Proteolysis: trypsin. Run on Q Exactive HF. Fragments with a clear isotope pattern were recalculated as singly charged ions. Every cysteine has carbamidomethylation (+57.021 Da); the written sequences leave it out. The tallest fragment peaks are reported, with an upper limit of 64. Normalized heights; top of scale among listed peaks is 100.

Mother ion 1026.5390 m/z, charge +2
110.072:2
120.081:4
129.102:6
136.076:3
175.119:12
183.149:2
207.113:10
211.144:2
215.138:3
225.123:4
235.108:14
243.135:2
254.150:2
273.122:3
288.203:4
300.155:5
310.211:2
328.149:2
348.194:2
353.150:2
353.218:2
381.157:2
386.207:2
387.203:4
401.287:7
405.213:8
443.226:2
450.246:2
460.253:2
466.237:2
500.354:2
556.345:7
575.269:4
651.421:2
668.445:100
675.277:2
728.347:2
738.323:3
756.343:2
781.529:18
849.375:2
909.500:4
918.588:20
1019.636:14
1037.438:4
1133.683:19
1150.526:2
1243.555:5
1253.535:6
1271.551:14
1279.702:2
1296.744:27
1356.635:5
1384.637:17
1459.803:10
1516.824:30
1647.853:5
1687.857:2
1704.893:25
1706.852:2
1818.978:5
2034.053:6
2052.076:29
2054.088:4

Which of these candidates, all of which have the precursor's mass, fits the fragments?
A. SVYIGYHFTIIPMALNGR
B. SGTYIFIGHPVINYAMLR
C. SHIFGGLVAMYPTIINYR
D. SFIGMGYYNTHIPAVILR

D.

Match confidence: 0.99
Assignments: 110.072 immonium H | 120.081 immonium F | 136.076 immonium Y | 175.119 y1 | 183.149 IP-CO internal | 207.113 a2 | 211.144 IP internal | 235.108 b2 | 288.203 y2 | 348.194 b3 | 387.203 b4-H2O | 401.287 y3 | 405.213 b4 | 466.237 NTHI internal | 500.354 y4 | 575.269 b6-H2O | 651.421 y6-NH3 | 668.445 y6 | 728.347 a7 | 738.323 b7-H2O | 756.343 b7 | 781.529 y7 | 918.588 y8 | 1019.636 y9 | 1133.683 y10 | 1243.555 a11 | 1253.535 b11-H2O | 1271.551 b11 | 1296.744 y11 | 1356.635 a12 | 1384.637 b12 | 1459.803 y12 | 1516.824 y13 | 1647.853 y14 | 1687.857 y15-NH3 | 1704.893 y15 | 2052.076 parent